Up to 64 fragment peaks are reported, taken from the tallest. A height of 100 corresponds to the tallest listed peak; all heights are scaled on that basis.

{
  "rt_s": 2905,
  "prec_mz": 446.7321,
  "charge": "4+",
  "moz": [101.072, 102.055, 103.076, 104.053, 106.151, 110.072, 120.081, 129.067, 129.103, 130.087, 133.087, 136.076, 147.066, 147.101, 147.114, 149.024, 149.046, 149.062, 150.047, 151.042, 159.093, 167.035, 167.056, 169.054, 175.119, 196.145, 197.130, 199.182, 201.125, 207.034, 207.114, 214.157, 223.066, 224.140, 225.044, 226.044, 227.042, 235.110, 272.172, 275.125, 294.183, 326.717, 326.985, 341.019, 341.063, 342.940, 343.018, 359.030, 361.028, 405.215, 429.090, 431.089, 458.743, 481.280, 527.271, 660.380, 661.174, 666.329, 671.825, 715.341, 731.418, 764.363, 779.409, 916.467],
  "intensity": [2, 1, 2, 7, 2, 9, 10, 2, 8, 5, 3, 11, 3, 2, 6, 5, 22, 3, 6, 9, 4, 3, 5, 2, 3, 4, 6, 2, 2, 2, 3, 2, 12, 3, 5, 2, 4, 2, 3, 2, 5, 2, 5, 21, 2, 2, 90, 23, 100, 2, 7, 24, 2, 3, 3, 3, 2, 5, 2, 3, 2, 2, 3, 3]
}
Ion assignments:
ion	m/z
a1	101.072
imm. E	102.055
imm. M	104.053
imm. H	110.072
imm. F	120.081
y1-18	129.103
y1-17	130.087
y1	147.114
imm. W	159.093
a2	214.157
b2-18	224.140
y2	294.183
y3-18	405.215
y7(2+)	458.743
b5-18	481.280
y8(2+)	527.271
y5	666.329
y11(2+)	671.825
y12(2+)	715.341
y6	779.409
y7	916.467
Putative peptide: QLISGMTHHLGWEFK
Estimated confidence: very strong, 99%
Modifications: none
Mass error: +6.6 ppm
Backbone bonds with an ion: 8 of 14
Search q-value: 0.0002
Species: Saccharomyces cerevisiae
Residues whose order the peaks leave open: Q1-I3, G5-T7, G11-E13

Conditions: Organism(s): Saccharomyces cerevisiae. The sample: material: mitochondria; genotype: fmp40 deletion; method: Orbitrap Exploris 480, DDA positive mode. The peptides result from digestion with trypsin. Fragmentation was done with HCD.